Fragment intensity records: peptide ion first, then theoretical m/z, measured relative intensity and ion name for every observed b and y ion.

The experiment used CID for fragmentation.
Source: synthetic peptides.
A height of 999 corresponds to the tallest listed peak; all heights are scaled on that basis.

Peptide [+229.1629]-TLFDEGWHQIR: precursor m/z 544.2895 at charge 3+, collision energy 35
175.119	87	y1
277.164	282	y4²⁺
288.203	87	y2
370.204	130	y5²⁺
398.714	478	y6²⁺
416.262	630	y3
444.302	130	b2
463.236	608	y7²⁺
520.749	22	y8²⁺
553.320	500	y4
591.370	87	b3
594.283	109	y9²⁺
608.303	152	b8²⁺
672.333	195	b9²⁺
706.397	999	b4
739.400	304	y5
796.421	87	y6
835.440	195	b5
892.461	239	b6
1078.541	87	b7

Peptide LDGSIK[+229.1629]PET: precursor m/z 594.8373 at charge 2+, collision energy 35
229.118	20	b2
286.140	10	b3
346.161	689	y3
373.172	40	b4
422.260	30	b6²⁺
452.271	10	y6²⁺
470.787	30	b7²⁺
480.782	100	y7²⁺
486.256	110	b5
535.308	220	b8²⁺
538.295	230	y8²⁺
703.419	330	y4
816.503	70	y5
843.514	999	b6
903.535	20	y6
940.567	30	b7
960.556	30	y7

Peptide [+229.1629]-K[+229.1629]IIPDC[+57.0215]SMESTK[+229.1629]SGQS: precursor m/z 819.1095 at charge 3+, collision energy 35
294.218	100	b1²⁺
350.760	228	b2²⁺
407.302	585	b3²⁺
418.737	14	y6²⁺
462.253	14	y7²⁺
513.342	671	b5²⁺
526.775	43	y8²⁺
587.428	271	b1
592.295	29	y9²⁺
593.357	157	b6²⁺
635.811	43	y10²⁺
636.873	385	b7²⁺
700.512	357	b2
702.393	385	b8²⁺
715.826	100	y11²⁺
735.420	856	y5
766.914	999	b9²⁺
773.340	100	y12²⁺
810.430	214	b10²⁺
821.866	14	y13²⁺
836.468	143	y6
860.954	57	b11²⁺
878.408	100	y14²⁺
910.649	71	b4
923.500	400	y7
934.950	43	y15²⁺
1025.676	157	b5
1039.583	314	b12²⁺
1052.542	243	y8
1083.099	114	b13²⁺
1111.610	157	b14²⁺
1175.639	14	b15²⁺
1183.583	86	y9
1185.707	29	b6
1270.615	57	y10
1272.739	43	b7
1403.779	29	b8
1430.645	143	y11
1532.822	14	b9
1642.725	128	y13

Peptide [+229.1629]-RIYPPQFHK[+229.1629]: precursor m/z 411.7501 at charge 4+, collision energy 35
193.639	30	b1²⁺
257.171	250	y2²⁺
328.194	30	y6³⁺
330.705	100	y3²⁺
331.713	170	b3²⁺
376.276	589	y1
380.239	90	b4²⁺
386.271	40	b1
394.734	10	y4²⁺
420.243	10	y8³⁺
423.575	90	b8³⁺
428.766	70	b5²⁺
443.261	60	y5²⁺
491.787	210	y6²⁺
492.795	999	b6²⁺
513.335	240	y2
566.329	569	b7²⁺
573.319	20	y7²⁺
634.859	10	b8²⁺
660.403	50	y3
662.419	20	b3
984.583	30	b6

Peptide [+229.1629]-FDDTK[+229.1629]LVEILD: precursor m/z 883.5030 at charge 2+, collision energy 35
377.239	20	b1
489.255	20	y4
492.266	90	b2
533.303	60	b5²⁺
580.360	10	y8²⁺
589.845	150	b6²⁺
607.292	250	b3
639.379	260	b7²⁺
695.387	50	y10²⁺
701.408	20	y6
703.900	999	b8²⁺
708.340	20	b4
760.442	899	b9²⁺
816.984	939	b10²⁺
1058.666	20	y7
1065.598	20	b5
1159.714	160	y8
1178.682	20	b6
1274.740	50	y9
1277.751	30	b7
1389.767	20	y10
1406.793	20	b8
1519.877	10	b9

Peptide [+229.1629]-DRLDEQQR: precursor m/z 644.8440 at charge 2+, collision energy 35
280.643	14	y4²⁺
303.178	43	y2
345.197	217	b1
365.208	29	b4²⁺
429.730	43	b5²⁺
431.236	145	y3
472.749	463	y7²⁺
493.759	14	b6²⁺
501.298	72	b2
557.788	130	b7²⁺
560.279	999	y4
614.382	116	b3
675.306	116	y5
729.409	869	b4
788.390	101	y6
858.452	203	b5
944.491	174	y7
986.510	29	b6
1114.569	116	b7